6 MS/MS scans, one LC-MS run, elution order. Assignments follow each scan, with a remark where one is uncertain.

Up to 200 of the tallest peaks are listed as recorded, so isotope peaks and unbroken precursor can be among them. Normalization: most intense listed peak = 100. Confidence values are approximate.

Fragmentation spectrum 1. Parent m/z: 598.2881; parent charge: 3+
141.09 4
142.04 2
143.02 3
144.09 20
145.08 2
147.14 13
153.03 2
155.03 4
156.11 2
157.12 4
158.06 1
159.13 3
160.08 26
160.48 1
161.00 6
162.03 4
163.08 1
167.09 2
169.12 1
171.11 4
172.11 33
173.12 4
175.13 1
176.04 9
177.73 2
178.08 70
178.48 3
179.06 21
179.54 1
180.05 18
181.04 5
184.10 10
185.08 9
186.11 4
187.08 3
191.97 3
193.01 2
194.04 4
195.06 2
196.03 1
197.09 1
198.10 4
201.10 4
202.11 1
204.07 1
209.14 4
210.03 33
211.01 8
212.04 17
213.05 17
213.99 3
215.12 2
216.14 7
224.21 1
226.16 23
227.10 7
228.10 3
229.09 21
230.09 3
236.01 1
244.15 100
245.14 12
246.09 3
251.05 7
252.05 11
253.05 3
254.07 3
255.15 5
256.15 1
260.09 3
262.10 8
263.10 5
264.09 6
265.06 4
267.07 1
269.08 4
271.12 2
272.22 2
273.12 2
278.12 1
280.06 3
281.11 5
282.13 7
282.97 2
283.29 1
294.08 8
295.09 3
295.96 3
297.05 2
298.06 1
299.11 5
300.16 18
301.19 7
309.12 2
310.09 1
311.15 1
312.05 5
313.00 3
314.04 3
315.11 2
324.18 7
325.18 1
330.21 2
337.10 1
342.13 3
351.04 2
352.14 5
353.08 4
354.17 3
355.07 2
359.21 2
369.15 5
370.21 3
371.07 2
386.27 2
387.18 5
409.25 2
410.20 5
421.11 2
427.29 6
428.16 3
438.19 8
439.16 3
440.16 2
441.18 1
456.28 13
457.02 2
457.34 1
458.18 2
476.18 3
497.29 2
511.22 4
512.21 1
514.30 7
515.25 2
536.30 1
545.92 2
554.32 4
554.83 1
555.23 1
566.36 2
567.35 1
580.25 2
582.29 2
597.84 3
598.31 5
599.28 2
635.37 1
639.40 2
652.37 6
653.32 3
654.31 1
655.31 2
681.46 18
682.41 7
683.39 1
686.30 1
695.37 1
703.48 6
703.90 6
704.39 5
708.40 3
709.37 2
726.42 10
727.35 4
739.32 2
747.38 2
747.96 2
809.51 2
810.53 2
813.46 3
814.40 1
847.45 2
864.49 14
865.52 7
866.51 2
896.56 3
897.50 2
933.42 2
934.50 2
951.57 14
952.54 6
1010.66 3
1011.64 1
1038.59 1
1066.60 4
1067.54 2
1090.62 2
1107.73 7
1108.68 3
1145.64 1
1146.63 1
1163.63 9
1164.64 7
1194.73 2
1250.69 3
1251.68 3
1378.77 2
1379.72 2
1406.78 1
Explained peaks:
mz,ion
244.15,y2
172.11,b2
226.16,y2-H2O
229.09,b3
144.09,a2
300.16,b4
681.46,y6
456.28,y4
147.14,y1
438.19,y4-H2O
682.41,y6 M+1
282.13,b4-H2O
703.90,y13++
369.15,b5-H2O
387.18,b5
201.10,a3
896.56,y8
439.16,y4-H2O M+1
566.36,y5-H2O
809.51,y7
1194.73,y11
655.31,y12++
810.53,y7 M+1
567.35,y5-H2O M+1
Candidate: (+57.02)-GGGASPDSPNSKPQPDPK - 0.70

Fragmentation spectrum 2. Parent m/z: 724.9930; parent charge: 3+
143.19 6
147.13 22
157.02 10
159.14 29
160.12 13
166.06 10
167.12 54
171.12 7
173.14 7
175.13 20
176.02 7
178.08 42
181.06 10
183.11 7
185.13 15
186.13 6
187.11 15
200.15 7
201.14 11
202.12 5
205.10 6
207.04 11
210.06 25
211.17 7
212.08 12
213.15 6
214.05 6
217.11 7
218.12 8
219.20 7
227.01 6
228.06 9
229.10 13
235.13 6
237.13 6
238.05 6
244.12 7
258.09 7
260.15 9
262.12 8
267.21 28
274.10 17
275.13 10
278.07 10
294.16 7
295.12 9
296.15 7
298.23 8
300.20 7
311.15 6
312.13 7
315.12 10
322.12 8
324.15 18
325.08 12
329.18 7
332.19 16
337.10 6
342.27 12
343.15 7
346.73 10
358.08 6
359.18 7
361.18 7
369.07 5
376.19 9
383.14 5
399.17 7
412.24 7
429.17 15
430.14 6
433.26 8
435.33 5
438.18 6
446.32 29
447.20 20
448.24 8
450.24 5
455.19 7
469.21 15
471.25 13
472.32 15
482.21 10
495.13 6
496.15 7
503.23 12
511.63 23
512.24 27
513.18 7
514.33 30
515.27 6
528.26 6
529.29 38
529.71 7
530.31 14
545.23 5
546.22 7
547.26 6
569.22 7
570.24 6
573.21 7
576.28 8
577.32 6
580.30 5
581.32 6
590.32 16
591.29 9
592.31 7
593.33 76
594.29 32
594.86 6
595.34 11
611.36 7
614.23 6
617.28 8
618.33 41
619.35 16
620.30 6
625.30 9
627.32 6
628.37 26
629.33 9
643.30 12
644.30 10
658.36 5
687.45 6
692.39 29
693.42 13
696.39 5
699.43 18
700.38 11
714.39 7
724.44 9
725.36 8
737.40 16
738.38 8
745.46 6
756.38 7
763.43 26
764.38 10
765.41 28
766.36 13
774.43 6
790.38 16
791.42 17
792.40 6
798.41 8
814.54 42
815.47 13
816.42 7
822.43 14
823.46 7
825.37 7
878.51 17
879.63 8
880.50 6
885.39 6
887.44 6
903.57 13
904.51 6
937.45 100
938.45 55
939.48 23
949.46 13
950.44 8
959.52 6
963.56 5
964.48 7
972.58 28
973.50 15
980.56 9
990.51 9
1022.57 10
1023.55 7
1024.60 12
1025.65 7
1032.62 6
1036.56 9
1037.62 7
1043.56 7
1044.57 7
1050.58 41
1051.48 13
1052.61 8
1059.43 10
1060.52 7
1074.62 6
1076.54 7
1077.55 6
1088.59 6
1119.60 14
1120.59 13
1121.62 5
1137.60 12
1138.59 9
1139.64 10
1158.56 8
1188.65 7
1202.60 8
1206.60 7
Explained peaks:
mz,ion
937.45,b7
593.33,y5
938.45,b7 M+1
1050.58,b8
618.33,b4
594.29,y5 M+1
446.32,y4
692.39,y6
765.41,b5
267.21,a2
763.43,y7
147.13,y1
878.51,y8
332.19,y3
619.35,b4 M+1
737.40,a5
469.21,b7++
1119.60,b9-H2O
822.43,b6
766.36,b5 M+1
693.42,y6 M+1
949.46,y9
1051.48,b8 M+1
1137.60,b9
201.14,y2-NH3
1022.57,a8
764.38,y7 M+1
295.12,b2
1036.56,y10
1138.59,b9 M+1
576.28,y5-NH3
218.12,y2
879.63,y8 M+1
950.44,y9 M+1
1037.62,y10 M+1
823.46,b6 M+1
Candidate: FFEH(+57.02)FGDLSSADAVM(+15.99)NNAK - 0.55; FFE(+57.02)HFGDLSSADAVM(+15.99)NNAK - 0.15

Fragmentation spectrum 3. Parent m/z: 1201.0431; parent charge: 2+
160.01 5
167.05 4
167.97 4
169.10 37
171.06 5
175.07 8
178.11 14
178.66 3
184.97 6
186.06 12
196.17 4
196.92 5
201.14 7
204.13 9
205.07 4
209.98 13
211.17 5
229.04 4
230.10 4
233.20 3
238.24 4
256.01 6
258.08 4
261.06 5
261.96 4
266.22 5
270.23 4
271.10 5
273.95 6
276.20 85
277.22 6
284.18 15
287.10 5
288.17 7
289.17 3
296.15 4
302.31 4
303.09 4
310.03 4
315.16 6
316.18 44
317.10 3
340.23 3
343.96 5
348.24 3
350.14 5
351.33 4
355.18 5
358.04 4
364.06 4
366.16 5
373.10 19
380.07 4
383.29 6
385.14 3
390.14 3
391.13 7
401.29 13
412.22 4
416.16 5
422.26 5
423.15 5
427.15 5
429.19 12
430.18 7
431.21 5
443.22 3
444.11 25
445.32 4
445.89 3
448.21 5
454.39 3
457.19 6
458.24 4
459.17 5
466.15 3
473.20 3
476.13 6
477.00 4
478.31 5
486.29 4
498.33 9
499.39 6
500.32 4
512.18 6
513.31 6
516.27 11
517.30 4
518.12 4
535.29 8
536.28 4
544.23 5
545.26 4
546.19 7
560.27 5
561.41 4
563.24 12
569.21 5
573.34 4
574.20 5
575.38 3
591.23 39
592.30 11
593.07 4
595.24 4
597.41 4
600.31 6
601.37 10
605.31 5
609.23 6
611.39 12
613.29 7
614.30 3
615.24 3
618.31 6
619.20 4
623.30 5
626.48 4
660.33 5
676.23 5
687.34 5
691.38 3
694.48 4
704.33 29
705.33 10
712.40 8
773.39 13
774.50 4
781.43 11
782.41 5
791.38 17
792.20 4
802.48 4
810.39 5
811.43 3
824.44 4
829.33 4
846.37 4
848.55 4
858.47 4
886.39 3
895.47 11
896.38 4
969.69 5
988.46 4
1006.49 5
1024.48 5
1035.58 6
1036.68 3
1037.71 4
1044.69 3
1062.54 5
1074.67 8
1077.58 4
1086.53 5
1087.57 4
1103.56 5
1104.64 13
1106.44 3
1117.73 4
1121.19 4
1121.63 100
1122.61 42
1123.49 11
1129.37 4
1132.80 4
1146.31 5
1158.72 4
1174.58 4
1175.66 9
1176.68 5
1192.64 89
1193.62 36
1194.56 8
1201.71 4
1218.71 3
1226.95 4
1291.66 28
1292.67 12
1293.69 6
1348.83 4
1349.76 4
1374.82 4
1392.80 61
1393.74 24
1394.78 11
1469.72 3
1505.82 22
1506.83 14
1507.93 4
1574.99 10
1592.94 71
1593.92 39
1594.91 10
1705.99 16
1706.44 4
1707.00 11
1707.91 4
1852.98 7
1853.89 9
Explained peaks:
mz,ion
276.20,y2
591.23,b5
704.33,b6
444.11,b4
373.10,b3
791.38,b7
773.39,b7-H2O
1104.64,b10
563.24,a5
592.30,b5 M+1
1175.66,b11
175.07,y1
535.29,y5
391.13,y3
416.16,a4
355.18,b3-H2O
1086.53,b10-H2O
1176.68,b11 M+1
478.31,y4
792.20,b7 M+1
1087.57,b10-H2O M+1
774.50,b7-H2O M+1
Candidate: C(+57.02)DPAFLSITVAPENYM(+57.02)GSDTR - 0.45; C(+57.02)DPAFLSITVAPENYMGSD(+57.02)TR - 0.15; C(+57.02)DPAFLSITVAPE(+57.02)NYMGSDTR - 0.10

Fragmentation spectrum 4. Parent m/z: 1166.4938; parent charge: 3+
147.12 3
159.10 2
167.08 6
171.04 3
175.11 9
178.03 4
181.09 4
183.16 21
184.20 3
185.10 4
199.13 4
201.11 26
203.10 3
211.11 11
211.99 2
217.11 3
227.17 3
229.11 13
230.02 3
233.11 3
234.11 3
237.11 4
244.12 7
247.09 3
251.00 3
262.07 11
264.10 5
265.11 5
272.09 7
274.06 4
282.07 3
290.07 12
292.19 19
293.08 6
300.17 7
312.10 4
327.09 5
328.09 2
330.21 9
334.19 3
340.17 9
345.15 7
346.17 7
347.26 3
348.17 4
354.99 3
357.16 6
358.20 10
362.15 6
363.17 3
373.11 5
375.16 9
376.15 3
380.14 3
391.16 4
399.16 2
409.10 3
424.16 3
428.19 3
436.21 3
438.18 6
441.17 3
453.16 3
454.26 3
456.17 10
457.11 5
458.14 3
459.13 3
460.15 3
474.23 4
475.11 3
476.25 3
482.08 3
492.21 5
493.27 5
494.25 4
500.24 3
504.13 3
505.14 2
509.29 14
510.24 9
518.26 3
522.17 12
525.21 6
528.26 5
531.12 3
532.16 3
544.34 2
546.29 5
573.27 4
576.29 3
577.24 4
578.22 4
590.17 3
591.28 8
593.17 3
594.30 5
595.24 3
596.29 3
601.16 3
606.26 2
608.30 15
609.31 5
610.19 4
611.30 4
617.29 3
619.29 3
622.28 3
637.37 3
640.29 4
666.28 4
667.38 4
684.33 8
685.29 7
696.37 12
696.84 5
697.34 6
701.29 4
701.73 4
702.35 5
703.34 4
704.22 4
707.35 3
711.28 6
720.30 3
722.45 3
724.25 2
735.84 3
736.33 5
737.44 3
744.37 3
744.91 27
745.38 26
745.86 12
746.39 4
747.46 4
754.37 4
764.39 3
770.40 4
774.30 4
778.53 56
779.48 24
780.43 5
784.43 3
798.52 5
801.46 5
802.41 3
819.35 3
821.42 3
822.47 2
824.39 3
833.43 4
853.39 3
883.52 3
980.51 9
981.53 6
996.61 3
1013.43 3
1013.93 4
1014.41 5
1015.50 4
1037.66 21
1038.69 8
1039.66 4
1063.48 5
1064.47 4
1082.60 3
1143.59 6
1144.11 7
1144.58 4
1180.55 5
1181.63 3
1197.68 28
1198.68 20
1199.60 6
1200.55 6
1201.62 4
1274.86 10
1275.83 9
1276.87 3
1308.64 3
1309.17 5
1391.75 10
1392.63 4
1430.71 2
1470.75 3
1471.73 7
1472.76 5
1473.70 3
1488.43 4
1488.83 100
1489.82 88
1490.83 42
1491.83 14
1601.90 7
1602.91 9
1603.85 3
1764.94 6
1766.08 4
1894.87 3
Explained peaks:
mz,ion
1488.83,y13
1489.82,y13 M+1
778.53,y7
1197.68,y11
744.91,y13++
201.11,a2
779.48,y7 M+1
1037.66,y10
1198.68,y11 M+1
608.30,y5
509.29,y4
229.11,b2
696.37,y12++
211.11,b2-H2O
1391.75,y12
358.20,b3
175.11,y1
980.51,y9
330.21,a3
340.17,b3-H2O
1038.69,y10 M+1
1601.90,y14
981.53,y9 M+1
1764.94,y15
609.31,y5 M+1
1766.08,y15 M+1
1392.63,y12 M+1
619.29,b5
518.26,b4
720.30,b6
Candidate: EVEC(+57.02)TTYSEIC(+57.02)TMEYIPH(+57.02)C(+57.02)GSDGIVYGNR - 0.65; EVEC(+57.02)TTYSEIC(+57.02)TMEYLPH(+57.02)C(+57.02)GSDGIVYGNR - 0.05

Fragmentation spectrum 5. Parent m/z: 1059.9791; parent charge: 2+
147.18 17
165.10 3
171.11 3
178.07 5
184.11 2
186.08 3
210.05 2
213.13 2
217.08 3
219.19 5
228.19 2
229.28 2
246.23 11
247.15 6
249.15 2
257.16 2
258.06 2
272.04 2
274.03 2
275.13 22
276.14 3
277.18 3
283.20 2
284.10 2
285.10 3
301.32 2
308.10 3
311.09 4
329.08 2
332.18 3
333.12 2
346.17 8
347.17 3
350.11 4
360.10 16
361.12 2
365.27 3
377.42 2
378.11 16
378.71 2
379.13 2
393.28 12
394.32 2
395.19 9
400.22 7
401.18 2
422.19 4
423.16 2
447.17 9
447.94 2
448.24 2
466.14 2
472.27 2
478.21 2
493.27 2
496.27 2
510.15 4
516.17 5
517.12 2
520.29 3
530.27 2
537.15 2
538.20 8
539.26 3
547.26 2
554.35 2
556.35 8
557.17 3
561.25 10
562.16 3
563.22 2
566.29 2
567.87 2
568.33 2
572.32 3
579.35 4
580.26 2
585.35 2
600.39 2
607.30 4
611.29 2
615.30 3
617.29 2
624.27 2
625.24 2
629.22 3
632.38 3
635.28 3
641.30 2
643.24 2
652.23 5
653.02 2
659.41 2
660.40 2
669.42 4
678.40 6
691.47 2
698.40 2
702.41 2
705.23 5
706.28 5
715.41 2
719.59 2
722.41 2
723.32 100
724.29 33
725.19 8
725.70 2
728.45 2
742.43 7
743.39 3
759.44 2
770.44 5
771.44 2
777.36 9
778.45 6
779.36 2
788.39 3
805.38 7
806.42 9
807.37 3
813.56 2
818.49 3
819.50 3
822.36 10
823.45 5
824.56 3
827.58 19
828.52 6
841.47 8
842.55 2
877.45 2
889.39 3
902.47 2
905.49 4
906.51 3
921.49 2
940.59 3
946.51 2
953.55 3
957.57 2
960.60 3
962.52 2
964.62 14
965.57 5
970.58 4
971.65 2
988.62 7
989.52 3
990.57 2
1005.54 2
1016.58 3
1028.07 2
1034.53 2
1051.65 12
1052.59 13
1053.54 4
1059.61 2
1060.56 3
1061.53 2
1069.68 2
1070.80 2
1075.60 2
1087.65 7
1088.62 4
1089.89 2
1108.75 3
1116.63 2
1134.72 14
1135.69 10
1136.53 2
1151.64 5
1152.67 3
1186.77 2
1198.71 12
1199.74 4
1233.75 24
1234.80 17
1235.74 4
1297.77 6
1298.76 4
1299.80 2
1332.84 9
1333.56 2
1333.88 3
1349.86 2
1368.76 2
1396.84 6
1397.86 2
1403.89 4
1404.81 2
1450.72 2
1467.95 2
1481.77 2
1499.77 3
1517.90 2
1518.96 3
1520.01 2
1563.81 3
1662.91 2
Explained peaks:
mz,ion
723.32,b6
724.29,b6 M+1
827.58,y7
147.18,y1
964.62,y8
1198.71,y10
1051.65,y9
393.28,y3
246.23,y2
822.36,b7
395.19,b3
538.20,b4-NH3
556.35,y4
805.38,b7-NH3
828.52,y7 M+1
1396.84,y12
1297.77,y11
770.44,y6
965.57,y8 M+1
705.23,b6-H2O
823.45,b7 M+1
652.23,b5
669.42,y5
1298.76,y11 M+1
1199.74,y10 M+1
557.17,y4 M+1
1563.81,b14
635.28,b5-NH3
1397.86,y12 M+1
394.32,y3 M+1
771.44,y6 M+1
Candidate: C(+57.02)SFC(+57.02)N(-17.03)AVVM(+15.99)SHGTLYFVK - 0.30

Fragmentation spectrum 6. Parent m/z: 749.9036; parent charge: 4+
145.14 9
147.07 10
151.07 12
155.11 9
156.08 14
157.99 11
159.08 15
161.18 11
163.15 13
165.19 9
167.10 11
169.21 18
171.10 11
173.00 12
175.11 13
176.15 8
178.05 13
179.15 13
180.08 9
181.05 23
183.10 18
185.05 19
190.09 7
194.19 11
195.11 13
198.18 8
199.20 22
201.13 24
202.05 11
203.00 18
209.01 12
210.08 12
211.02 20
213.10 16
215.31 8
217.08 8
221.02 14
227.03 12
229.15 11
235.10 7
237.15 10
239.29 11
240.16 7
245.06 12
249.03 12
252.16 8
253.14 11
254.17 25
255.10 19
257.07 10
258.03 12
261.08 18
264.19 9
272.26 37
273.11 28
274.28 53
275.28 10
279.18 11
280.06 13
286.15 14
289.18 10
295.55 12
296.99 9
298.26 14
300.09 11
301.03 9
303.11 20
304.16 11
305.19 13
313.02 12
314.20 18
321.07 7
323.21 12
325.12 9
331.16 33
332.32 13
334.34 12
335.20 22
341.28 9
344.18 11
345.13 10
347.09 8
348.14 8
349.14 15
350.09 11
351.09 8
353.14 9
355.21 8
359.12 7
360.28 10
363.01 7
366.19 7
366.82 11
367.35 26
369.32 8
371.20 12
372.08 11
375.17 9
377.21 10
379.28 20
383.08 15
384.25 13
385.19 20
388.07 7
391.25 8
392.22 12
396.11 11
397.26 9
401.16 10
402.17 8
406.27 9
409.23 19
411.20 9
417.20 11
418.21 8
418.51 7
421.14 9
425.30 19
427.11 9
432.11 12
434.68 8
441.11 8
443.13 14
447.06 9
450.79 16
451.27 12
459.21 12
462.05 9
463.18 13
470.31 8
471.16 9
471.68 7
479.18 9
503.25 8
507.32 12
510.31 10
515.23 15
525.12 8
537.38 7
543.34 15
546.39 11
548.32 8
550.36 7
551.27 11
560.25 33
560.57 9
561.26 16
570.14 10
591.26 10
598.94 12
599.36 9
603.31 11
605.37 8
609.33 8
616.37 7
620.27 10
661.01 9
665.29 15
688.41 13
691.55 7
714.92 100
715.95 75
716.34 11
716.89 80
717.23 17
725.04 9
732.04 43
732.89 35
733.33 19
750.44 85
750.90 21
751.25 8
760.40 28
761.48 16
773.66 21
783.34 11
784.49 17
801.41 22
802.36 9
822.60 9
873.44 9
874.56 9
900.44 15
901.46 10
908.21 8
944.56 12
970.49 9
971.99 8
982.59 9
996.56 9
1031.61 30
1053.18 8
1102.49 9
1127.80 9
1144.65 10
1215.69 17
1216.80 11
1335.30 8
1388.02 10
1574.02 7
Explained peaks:
mz,ion
331.16,b3
560.25,y5
1031.61,y10
760.40,y7
801.41,b8
303.11,y2 or a3
1215.69,y12
761.48,y7 M+1
900.44,b9
515.23,b5
286.15,y2-NH3
175.11,y1
944.56,y9
783.34,b8-H2O
1216.80,y12 M+1
1144.65,y11
901.46,b9 M+1
873.44,y8
145.14,b1
802.36,b8 M+1
418.21,b4
252.16,y4++
503.25,y4
616.37,b6
1574.02,y16
Candidate: (+57.02)-SGESPTANVLLSPLSVATALSALSLGAEQR - 0.35

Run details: enzyme=trypsin. The experiment used HCD for fragmentation. Fragment m/z values are accurate only to about 0.5.